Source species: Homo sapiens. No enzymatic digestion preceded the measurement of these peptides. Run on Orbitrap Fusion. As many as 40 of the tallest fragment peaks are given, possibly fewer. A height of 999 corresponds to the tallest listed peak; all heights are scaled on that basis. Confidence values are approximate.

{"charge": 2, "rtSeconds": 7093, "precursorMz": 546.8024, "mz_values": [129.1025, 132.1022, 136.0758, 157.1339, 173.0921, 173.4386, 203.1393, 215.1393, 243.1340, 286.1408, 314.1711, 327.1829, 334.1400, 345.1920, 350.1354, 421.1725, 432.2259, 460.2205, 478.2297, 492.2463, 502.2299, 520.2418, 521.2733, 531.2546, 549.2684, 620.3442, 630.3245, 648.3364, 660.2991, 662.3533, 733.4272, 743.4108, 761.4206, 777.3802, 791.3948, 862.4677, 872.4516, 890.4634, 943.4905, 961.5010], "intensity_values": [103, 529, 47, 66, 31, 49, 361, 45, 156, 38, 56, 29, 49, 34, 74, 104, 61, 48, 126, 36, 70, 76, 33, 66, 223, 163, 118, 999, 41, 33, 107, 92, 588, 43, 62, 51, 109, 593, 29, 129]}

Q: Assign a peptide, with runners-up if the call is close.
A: KSFDAVLEAL
Probability: 0.99
Close rivals: none

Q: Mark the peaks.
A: 132.10: y1, 203.14: y2, 215.14: internal LE-CO, 243.13: internal LE, 286.14: internal DAV, 314.17: y3-H2O, 334.14: internal FDA, 345.19: b3-H2O, 350.14: internal SFD, 421.17: internal SFDA, 460.22: b4-H2O, 478.23: b4, 521.27: a5, 531.25: b5-H2O, 549.27: b5, 620.34: a6, 630.32: b6-H2O, 648.34: b6, 733.43: a7, 743.41: b7-H2O, 761.42: b7, 862.47: a8, 872.45: b8-H2O, 890.46: b8, 943.49: b9-H2O, 961.50: b9